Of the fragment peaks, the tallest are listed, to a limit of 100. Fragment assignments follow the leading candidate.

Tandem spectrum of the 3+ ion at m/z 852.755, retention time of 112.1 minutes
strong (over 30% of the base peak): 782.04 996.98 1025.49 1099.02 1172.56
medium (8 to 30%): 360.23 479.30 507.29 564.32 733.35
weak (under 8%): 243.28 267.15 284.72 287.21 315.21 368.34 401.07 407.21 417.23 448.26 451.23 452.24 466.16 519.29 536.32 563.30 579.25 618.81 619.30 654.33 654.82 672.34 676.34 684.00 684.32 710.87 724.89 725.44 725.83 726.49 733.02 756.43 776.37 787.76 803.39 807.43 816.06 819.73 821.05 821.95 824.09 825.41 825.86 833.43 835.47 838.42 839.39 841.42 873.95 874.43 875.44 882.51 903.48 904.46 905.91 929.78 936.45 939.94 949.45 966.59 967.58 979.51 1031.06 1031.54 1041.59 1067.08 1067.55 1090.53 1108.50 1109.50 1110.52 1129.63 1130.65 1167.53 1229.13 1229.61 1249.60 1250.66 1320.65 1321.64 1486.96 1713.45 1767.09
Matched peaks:
448.26  y4
936.45  y8
1108.50  y10 +GD
618.81  y11²⁺ +K
654.33  y12²⁺ +A
710.87  y13²⁺ +I
776.37  y14²⁺ +M
996.98  y18²⁺
1025.49  y19²⁺ +G
1099.02  y20²⁺ +F
733.02  y20³⁺
1172.56  y21²⁺ +F
782.04  y21³⁺
819.73  y22³⁺ +L
360.23  b3 +VLF
507.29  b4 +F
564.32  b5 +G
1320.65  b12
724.89  b13²⁺ +K
875.44  b16²⁺ +GDE
939.94  y17-NH3²⁺
479.30  a4
536.32  a5
1109.50  y10+i
1321.64  b12+i
Putative peptide: VLFFGPSQEMIAKGDEMIDGMLK
How sure: 99%
PTMs: none; Theoretical neutral mass: 2555.2474 Da; Explained intensity: 76%; Bonds covered: 13 of 22; Precursor neutral mass: 2555.243 Da

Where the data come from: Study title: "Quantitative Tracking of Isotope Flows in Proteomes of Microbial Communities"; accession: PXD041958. Recorded for this sample: organism: acid mine drainage microbial community; material: biofilm; time: time point 0; setting: laboratory bioreactor, 40 °C, aerobic. Peptides were generated by digestion with trypsin. Instrument: LTQ Orbitrap Velos (fragmentation by CID).